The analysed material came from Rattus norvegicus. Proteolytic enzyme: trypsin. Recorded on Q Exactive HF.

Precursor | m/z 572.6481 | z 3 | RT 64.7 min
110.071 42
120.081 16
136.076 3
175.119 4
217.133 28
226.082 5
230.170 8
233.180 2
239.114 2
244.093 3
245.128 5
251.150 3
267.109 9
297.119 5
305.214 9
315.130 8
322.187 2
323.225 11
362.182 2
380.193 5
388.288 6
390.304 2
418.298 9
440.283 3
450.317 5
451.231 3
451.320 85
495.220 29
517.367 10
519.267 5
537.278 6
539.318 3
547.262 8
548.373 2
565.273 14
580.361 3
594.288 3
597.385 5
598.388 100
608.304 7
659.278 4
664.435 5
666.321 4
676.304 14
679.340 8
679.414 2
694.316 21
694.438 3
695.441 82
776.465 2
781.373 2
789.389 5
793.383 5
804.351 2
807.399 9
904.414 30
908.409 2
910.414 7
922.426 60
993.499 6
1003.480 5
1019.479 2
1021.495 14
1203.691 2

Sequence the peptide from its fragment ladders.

Precursor record: m/z 572.6481 | charge 3+ | neutral mass 1714.922 Da.

y-ion series, C-terminus onward, starting at 19.018 (water plus a proton):
y1 451.320: +432.302 = K(+304.21)
y2 598.388: +147.068 = F
y3 695.441: +97.053 = P
MH+ exceeds the last y ion by 1020.49, corresponding to a gap of unknown composition

b ladder, read from the N-terminal end, beginning with a proton (1.007):
b2 244.093: +243.086 = a gap that fits D + Q, or E + N, or G + W (order open)
b3 315.130: +71.037 = A
b5 565.273: +250.143 = a gap that fits H + L/I (order open)
b6 694.316: +129.043 = E
b7 807.399: +113.083 = L/I
b8 922.426: +115.027 = D
b9 1021.495: +99.069 = V
Mass difference, last b ion to MH+ minus H2O: 676.42 = a gap of unknown composition

What the steps support is <gap 243.086>A<gap 250.143>ELDVPFK[+304.2071]; they leave the rest open. I and L are not distinguished.

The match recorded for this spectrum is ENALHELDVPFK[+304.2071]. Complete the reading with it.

243.086 = EN (calculated 243.086)
250.143 = LH (calculated 250.143)
The whole peptide comes to 1714.921 Da, against 1714.922 measured.

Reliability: confident
Peak annotations: imm H at 110.071 | imm F at 120.081 | int(PF-CO) at 217.133 | b2-H2O at 226.082 | int(HE-CO) at 239.114 | b2 at 244.093 | int(PF) at 245.128 | int(LH) at 251.150 | int(HE) at 267.109 | b3-H2O at 297.119 | cleaved tag at 305.214 | b3 at 315.130 | int(ALH) at 322.187 | int(LHE-H2O) at 362.182 | int(LHE) at 380.193 | int(ALHE) at 451.231 | y1 at 451.320 | int(HELD) at 495.220 | a5 at 537.278 | b5-H2O at 547.262 | b5 at 565.273 | y2 at 598.388 | a6 at 666.321 | b6-H2O at 676.304 | b6 at 694.316 | y3 at 695.441 | b7-H2O at 789.389 | b7 at 807.399 | b8-H2O at 904.414 | b8 at 922.426 | a9 at 993.499 | b9-H2O at 1003.480 | b9 at 1021.495